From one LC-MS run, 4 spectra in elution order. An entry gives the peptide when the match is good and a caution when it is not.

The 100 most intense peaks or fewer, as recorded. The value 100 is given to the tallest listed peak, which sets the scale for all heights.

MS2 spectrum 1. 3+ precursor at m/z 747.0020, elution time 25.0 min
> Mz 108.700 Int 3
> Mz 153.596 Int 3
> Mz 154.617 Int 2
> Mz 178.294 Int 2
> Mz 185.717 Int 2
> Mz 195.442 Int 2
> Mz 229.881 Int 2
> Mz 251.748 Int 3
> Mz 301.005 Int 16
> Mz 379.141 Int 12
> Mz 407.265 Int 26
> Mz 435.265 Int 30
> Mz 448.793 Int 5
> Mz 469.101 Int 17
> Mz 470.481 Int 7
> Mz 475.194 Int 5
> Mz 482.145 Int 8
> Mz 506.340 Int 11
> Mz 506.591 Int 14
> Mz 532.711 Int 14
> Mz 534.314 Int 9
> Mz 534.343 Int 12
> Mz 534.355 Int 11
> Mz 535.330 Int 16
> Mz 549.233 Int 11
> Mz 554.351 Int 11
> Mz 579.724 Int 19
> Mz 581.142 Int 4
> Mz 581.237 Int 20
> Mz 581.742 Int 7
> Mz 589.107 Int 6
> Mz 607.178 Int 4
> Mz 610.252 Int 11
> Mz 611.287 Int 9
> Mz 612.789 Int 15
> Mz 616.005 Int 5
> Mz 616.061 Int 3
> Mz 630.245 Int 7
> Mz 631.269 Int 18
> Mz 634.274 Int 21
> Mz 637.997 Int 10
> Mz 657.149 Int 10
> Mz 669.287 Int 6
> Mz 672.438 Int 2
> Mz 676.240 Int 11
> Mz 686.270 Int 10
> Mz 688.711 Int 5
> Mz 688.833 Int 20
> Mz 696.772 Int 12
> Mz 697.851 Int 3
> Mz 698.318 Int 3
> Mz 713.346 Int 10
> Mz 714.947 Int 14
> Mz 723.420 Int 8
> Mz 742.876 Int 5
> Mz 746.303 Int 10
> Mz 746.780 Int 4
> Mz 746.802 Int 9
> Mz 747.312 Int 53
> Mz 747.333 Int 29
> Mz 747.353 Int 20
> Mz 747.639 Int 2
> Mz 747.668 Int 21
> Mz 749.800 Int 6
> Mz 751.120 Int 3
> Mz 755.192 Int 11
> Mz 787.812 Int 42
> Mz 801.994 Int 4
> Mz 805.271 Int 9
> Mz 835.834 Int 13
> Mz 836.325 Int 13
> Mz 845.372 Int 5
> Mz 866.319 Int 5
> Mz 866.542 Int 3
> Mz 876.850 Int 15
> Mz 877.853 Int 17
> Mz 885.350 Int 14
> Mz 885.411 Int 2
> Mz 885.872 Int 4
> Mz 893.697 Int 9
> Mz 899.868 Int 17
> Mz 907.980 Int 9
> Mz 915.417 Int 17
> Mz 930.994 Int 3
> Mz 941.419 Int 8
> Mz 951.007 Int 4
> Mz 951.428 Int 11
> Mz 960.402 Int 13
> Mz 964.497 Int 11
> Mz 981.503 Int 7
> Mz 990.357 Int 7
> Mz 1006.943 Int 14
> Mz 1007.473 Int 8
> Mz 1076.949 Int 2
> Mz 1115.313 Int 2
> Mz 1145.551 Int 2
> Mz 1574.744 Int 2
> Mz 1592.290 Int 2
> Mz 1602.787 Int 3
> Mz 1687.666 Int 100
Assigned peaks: [(713.35, "y_7"), (915.42, "y_9"), (579.72, "y_10(2+)"), (630.25, "y_11(2+)"), (1687.67, "y_15"), (1006.94, "y_18(2+)"), (686.27, "y_12-17(2+)"), (749.80, "y_13-18(2+)"), (835.83, "y_15-17(2+)"), (885.35, "y_16-17(2+)"), (941.42, "y_17-18(2+)"), (435.27, "b_4-18")]
Leading candidate: EPIIVNGQETY[+79.9663]DSPASHSSK, 0.90

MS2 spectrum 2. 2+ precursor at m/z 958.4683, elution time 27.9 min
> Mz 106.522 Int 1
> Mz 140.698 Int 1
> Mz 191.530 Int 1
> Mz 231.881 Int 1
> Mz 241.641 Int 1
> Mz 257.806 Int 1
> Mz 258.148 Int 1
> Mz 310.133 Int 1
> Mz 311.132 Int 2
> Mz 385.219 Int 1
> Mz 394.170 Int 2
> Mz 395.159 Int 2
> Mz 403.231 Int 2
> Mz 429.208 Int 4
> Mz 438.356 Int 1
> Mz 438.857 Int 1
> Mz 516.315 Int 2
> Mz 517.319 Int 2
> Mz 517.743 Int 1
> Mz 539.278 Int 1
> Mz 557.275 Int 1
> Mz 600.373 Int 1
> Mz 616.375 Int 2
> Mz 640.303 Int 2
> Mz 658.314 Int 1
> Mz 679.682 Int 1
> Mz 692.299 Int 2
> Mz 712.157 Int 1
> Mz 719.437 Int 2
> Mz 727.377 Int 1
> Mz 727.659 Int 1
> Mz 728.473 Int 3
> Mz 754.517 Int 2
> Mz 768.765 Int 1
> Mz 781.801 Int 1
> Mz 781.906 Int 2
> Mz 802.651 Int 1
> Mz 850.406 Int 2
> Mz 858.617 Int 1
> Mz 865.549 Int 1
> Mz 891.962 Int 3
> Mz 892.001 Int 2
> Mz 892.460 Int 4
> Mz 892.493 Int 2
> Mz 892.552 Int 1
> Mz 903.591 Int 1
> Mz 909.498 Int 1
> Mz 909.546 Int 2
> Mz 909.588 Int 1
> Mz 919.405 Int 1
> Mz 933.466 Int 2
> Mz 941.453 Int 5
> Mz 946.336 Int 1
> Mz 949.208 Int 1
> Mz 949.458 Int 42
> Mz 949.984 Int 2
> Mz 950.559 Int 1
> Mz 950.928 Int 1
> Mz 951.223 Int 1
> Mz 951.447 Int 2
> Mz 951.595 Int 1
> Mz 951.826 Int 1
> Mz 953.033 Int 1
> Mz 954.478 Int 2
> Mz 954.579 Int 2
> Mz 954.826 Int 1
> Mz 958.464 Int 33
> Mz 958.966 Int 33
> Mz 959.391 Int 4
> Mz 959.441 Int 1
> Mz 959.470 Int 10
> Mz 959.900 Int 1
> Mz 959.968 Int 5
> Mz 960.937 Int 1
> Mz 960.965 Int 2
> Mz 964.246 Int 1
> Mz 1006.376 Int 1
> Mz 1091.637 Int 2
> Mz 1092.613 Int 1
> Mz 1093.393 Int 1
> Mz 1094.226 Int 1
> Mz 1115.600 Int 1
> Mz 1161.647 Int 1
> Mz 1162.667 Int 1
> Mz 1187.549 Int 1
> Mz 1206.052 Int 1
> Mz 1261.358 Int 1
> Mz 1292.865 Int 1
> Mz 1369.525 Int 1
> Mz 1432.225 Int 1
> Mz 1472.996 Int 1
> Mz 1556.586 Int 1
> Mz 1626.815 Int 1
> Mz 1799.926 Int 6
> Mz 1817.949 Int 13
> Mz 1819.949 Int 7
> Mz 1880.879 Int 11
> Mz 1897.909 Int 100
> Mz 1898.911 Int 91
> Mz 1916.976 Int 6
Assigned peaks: [(403.23, "y_3"), (516.32, "y_4"), (728.47, "y_6"), (1091.64, "y_9"), (429.21, "b_4"), (557.28, "b_5"), (658.31, "b_6"), (258.15, "y_2-17"), (385.22, "y_3-18"), (850.41, "y_14-17(2+)"), (311.13, "b_3-17"), (640.30, "b_6-18"), (692.30, "b_12-17(2+)"), (909.50, "p-98(2+)"), (949.46, "p-18(2+)"), (958.46, "p(2+)"), (958.97, "p(2+) isotope"), (959.47, "p(2+) 2nd isotope"), (959.97, "p(2+) 3rd isotope")]
Leading candidate: QAQTQTS[+79.9663]PEHLVLQQK, 0.55; else QAQTQT[+79.9663]SPEHLVLQQK, 0.30
The fragments leave the site open.

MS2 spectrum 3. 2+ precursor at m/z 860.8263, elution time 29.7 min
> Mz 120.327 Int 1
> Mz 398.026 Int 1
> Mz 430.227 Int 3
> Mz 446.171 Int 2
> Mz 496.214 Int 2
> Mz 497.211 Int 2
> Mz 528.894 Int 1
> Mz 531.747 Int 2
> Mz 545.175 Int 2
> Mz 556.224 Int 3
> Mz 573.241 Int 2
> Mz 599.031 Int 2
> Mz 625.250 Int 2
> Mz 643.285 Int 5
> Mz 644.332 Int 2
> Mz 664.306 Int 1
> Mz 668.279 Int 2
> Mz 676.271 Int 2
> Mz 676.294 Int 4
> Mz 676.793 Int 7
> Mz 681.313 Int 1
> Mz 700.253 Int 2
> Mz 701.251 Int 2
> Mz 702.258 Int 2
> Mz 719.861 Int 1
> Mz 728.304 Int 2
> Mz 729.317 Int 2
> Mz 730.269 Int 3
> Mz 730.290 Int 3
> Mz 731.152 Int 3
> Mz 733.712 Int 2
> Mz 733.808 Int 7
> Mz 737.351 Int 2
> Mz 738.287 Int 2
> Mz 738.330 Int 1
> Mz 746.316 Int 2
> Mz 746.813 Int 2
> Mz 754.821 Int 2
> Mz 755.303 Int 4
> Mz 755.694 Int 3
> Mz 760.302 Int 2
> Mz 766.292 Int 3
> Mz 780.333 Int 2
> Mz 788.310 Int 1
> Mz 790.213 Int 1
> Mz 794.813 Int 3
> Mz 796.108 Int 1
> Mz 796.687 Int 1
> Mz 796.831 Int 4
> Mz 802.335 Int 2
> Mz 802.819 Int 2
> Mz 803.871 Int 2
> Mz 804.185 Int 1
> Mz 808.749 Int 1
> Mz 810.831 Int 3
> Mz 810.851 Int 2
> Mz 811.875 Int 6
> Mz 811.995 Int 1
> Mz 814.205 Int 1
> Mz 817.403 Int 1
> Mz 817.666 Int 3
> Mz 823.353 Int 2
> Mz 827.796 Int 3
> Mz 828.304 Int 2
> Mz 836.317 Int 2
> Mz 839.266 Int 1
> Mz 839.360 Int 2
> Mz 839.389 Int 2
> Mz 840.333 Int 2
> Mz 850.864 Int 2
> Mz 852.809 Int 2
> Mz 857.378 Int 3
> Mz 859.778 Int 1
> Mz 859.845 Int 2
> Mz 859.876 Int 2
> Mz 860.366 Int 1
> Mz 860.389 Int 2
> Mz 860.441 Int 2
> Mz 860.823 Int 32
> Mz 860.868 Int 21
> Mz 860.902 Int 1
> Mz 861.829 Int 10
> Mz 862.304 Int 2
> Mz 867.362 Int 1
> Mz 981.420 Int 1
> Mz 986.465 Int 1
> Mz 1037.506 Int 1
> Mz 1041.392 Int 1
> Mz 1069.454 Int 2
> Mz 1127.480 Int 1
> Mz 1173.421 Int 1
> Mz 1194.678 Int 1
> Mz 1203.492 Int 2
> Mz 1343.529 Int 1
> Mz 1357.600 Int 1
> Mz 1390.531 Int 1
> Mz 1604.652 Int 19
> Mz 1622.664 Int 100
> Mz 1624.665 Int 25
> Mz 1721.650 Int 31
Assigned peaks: [(496.21, "y_4"), (643.29, "y_5"), (780.33, "y_6"), (867.36, "y_7"), (981.42, "y_8"), (676.29, "y_11(2+)"), (733.81, "y_12(2+)"), (730.27, "b_12(2+)"), (860.82, "p(2+)")]
Leading candidate: S[+79.9663]SDPWSNSHFPHEN, 0.50; else SS[+79.9663]DPWSNSHFPHEN, 0.40
The fragments leave the site open.

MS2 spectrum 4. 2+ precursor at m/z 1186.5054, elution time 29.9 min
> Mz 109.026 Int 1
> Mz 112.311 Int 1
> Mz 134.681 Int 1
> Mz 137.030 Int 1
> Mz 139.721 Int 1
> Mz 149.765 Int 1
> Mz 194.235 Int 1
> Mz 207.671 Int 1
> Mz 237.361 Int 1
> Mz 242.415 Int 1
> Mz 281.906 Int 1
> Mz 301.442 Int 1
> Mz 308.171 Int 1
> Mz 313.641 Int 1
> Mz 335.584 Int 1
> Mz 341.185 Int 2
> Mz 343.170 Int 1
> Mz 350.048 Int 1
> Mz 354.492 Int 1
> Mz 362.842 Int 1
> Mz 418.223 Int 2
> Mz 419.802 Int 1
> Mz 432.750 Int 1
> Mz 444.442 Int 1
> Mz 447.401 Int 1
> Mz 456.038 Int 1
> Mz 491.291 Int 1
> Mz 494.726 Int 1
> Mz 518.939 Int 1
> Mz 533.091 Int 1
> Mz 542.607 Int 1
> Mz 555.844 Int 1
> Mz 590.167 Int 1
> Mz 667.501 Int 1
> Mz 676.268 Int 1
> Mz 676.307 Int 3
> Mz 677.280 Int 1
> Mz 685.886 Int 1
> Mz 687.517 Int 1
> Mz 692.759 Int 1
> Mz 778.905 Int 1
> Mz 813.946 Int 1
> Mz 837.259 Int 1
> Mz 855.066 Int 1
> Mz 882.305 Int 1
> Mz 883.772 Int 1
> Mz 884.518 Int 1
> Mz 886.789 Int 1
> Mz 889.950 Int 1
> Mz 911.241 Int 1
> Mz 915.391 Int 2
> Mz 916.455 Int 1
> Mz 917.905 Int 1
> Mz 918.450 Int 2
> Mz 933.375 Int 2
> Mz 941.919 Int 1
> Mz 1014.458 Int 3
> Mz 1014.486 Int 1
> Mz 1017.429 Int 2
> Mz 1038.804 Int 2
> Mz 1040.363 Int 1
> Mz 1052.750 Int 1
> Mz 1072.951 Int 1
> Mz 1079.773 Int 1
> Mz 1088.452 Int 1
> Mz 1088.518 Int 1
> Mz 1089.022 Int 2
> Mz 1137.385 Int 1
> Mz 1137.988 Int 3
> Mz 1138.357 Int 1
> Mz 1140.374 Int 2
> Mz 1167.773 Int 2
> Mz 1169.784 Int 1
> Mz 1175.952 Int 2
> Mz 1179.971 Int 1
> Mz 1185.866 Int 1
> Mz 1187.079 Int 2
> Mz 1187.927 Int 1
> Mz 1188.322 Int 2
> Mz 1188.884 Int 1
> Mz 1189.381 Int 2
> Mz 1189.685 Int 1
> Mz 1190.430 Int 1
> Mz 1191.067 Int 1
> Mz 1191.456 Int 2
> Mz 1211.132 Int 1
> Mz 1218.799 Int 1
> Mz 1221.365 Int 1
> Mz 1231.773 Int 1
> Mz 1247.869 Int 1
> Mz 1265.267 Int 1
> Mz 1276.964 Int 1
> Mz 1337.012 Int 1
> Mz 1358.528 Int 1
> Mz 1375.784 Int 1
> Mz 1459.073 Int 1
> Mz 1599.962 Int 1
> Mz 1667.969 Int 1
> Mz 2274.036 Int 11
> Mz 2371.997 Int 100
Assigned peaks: [(1358.53, "y_13"), (676.27, "b_7"), (915.39, "b_10"), (1014.46, "b_11")]
Leading candidate: TPAAPAS[+79.9663]PAAVPSEGSGGS[+79.9663]TTGWR, 0.15; else TPAAPAS[+79.9663]PAAVPSEGS[+79.9663]GGSTTGWR, 0.15; else TPAAPAS[+79.9663]PAAVPS[+79.9663]EGSGGSTTGWR, 0.05; else TPAAPAS[+79.9663]PAAVPSEGSGGSTT[+79.9663]GWR, 0.05
The fragments leave the site open.

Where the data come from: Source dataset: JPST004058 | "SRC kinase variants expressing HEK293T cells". The sample was obtained from Homo sapiens. Sample conditions: strain: HEK293T; material: cell lysate; extract: TiO2 phosphopeptide enrichment. The sample was digested using trypsin.